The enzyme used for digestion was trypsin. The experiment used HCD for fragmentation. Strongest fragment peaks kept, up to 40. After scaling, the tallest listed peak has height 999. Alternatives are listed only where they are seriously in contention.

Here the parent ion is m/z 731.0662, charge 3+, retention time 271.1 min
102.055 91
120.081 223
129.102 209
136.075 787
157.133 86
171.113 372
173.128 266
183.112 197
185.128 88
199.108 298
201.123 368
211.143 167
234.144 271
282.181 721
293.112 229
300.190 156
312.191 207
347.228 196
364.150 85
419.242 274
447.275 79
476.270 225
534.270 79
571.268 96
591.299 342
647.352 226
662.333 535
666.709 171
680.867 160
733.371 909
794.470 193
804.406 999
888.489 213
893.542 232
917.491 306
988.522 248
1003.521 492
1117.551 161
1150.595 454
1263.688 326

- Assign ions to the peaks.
  804.406 is y8, 733.371 is y7, 136.075 is imm(Y), 282.181 is b3-H2O, 662.333 is y6, 171.113 is int(IG), 201.123 is b2, 591.299 is y5, 917.491 is y9, 234.144 is y2, 173.128 is a2, 988.522 is y10, 893.542 is b10-H2O, 293.112 is int(YE), 476.270 is y4, 129.102 is y1-H2O, 183.112 is b2-H2O, 347.228 is y3, 794.470 is b9-H2O, 300.190 is b3, 102.055 is imm(E), 185.128 is int(AL), 157.133 is int(AL-CO), 364.150 is int(YEA)

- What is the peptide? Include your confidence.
  #1 VTVIGAGITVYEALAAADELSK 99%

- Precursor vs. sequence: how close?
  -0.7 ppm, based on a calculated m/z of 731.0667.

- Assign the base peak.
  The ion observed at m/z 804.406 is y8. It represents the last 8 residues (AAADELSK), charge 1+.

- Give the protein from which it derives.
  Transketolase-like protein 1 (TKTL1, P51854), residues 477 to 498.

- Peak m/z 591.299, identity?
  m/z 591.299 is due to y5, that is, the last 5 residues (DELSK), charge 1+.